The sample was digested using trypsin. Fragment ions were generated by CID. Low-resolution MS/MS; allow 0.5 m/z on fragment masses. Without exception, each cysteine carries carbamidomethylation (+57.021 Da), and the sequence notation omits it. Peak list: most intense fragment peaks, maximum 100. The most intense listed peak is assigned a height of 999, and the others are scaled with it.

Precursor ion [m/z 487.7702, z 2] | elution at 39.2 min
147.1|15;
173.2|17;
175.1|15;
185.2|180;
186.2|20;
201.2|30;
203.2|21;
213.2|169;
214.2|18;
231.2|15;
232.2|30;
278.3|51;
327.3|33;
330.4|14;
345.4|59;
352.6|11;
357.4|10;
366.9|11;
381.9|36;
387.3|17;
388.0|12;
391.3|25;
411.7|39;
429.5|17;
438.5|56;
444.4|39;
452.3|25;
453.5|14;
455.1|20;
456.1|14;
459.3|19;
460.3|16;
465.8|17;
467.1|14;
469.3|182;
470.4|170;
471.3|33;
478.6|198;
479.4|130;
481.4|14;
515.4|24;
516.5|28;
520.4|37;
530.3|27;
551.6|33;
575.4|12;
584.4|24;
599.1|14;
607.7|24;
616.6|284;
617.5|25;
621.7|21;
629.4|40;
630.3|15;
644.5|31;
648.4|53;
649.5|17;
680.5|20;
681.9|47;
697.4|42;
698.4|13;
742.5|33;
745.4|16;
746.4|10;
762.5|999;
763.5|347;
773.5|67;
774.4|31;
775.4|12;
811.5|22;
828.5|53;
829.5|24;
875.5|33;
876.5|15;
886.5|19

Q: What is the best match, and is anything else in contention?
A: VINQEIMK - very high

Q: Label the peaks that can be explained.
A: 185.2: a(2)+, 213.2: b(2)+, 278.3: y(2)+, 327.3: b(3)+, 381.9: y(6)++, 391.3: y(3)+, 478.6: parent-H2O++, 520.4: y(4)+, 584.4: b(5)+, 648.4: y(5)+, 649.5: y(5)+ 13C, 697.4: b(6)+, 698.4: b(6)+ 13C, 762.5: y(6)+, 763.5: y(6)+ 13C, 811.5: b(7)-NH3+, 828.5: b(7)+, 829.5: b(7)+ 13C, 875.5: y(7)+, 876.5: y(7)+ 13C

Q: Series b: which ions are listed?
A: b2, b3, b5, b6 and b7.

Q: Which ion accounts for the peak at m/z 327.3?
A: The peak at m/z 327.3 is assigned to b(3)+, which represents the first 3 residues (VIN), charge 1+.

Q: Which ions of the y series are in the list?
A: y2, y3, y4, y5, y6 and y7.

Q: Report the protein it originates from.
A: peptidylprolyl isomerase (A0A8W8I0U9), residues 432 to 439; number of other genes with the same peptide: 4.